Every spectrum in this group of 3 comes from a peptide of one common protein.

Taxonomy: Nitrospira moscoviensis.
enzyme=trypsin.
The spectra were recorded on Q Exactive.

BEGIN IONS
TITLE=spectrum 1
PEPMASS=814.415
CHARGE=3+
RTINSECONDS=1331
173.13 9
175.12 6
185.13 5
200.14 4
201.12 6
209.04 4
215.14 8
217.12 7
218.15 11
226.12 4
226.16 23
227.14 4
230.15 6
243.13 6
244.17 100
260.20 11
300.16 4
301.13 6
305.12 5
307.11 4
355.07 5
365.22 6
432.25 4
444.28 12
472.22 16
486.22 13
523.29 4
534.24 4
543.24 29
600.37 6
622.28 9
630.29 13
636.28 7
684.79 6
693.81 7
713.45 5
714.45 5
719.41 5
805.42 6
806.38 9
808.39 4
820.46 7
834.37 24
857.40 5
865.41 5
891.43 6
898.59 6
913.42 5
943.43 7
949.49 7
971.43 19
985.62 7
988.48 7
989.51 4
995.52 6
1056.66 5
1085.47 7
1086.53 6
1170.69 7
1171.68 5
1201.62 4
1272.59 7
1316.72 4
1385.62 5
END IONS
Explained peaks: 244.17 is y2 | 543.24 is b10++ | 834.37 is b8 | 226.16 is y2-H2O | 971.43 is b9 | 486.22 is b9++ | 630.29 is b6 | 444.28 is y4 | 173.13 is SL-CO internal | 806.38 is a8 | 985.62 is y10 | 943.43 is a9 | 1085.47 is b10 | 1170.69 is y12 | 636.28 is b11++ | 600.37 is y6 | 684.79 is b12-NH3++ | 898.59 is y9 | 201.12 is SL internal | 301.13 is NW internal | 1385.62 is b12 | 713.45 is y7 | 1056.66 is y11 | 227.14 is y2-NH3 | 534.24 is b10-H2O++
Assignment: GATERDGFHNWNASGKLGVSLPK, 99%

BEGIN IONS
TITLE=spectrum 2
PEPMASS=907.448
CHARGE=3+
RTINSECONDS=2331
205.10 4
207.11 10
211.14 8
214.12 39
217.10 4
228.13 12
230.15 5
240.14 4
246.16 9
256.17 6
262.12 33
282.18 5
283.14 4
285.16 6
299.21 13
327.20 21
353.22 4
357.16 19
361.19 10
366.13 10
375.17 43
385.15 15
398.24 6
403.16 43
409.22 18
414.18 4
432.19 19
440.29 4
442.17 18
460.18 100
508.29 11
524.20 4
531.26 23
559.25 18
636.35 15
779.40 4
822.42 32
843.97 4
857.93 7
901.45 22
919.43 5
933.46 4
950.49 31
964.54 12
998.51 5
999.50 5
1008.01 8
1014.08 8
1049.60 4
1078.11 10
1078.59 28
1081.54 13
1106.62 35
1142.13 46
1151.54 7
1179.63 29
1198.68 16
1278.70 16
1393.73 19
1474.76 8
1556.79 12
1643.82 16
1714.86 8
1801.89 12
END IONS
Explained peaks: 460.18 is b5 | 403.16 is b4 | 375.17 is a4 | 214.12 is NV internal | 262.12 is FN internal | 822.42 is y6 | 950.49 is y7 | 1179.63 is y9 | 1078.59 is y8 | 531.26 is a6 | 901.45 is y15++ | 1393.73 is y11 | 432.19 is a5 | 559.25 is b6 | 442.17 is b5-H2O | 409.22 is y3 | 1278.70 is y10 | 1643.82 is y13 | 636.35 is y5 | 385.15 is b4-H2O | 1081.54 is y18++ | 1556.79 is y12 | 1801.89 is y15 | 228.13 is QV internal | 508.29 is y4 | 361.19 is VFN internal | 366.13 is SYD internal | 246.16 is y2 | 1714.86 is y14 | 1008.01 is y17++ | 857.93 is y14++ | 999.50 is y17-NH3++ | 919.43 is b9 | 230.15 is TK internal | 933.46 is y7-NH3 | 205.10 is FG internal
Assignment: (pyro)-QGSFGVFNVSASYDVTKQWQVYAR, 99%

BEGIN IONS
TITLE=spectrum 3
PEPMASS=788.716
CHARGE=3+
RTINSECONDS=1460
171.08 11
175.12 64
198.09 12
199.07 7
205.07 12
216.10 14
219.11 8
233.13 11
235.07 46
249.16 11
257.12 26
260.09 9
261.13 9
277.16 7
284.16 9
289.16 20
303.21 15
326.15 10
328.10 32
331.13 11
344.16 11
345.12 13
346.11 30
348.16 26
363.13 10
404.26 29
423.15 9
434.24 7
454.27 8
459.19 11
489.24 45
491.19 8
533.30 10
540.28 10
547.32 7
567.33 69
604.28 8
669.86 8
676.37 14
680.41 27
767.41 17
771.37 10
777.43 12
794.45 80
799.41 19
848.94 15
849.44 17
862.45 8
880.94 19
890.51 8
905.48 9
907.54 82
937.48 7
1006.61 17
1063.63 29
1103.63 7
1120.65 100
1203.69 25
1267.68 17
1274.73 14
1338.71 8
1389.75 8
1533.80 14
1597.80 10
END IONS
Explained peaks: 1120.65 is y10 | 907.54 is y7 | 794.45 is y6 | 567.33 is y4 | 175.12 is y1 | 235.07 is SM(ox) internal | 1063.63 is y9 | 404.26 is y3 | 680.41 is y5 | 257.12 is b3 | 348.16 is SM(ox)L internal | 1203.69 is y11-CH4SO | 880.94 is y16++ | 799.41 is y15++ | 767.41 is y15-CH4SO++ | 849.44 is y16-CH4SO++ M+1 | 1267.68 is y11 | 1006.61 is y8 | 303.21 is y2 | 848.94 is y16-CH4SO++ | 216.10 is QS internal | 1533.80 is y15-CH4SO | 1274.73 is y12-CH4SO | 345.12 is QSM(ox)-H2O internal | 777.43 is y6-NH3 | 198.09 is QS-H2O internal | 205.07 is M(ox)G internal | 249.16 is LY-CO internal | 331.13 is GSDA internal | 233.13 is M(ox)L-CO internal | 344.16 is b4 | 540.28 is b6-CH4SO | 363.13 is QSM(ox) internal | 326.15 is b4-H2O | 1597.80 is y15 | 423.15 is YGSD internal | 260.09 is GSD internal | 261.13 is M(ox)L internal | 905.48 is y17-CH4SO++ | 1389.75 is y13-CH4SO | 491.19 is b5 | 669.86 is y12++ | 890.51 is y7-NH3 | 604.28 is b6 | 454.27 is y7++ | 1338.71 is y12 | 1103.63 is y10-NH3 | 277.16 is LY internal | 937.48 is y17++
Assignment: GAQSM(ox)LYGSDAM(ox)GGVINIYTKR, 99%

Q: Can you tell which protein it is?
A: Putative Vitamin B12 transporter BtuB (NITMOv2_1830, A0A0K2GBC1).

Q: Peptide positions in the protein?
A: GAQSMLYGSDAMGGVINIYTKR (147-168), GATERDGFHNWNASGKLGVSLPK (222-244), QGSFGVFNVSASYDVTKQWQVYAR (621-644).

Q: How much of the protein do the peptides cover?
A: 10% (69 of 674 residues).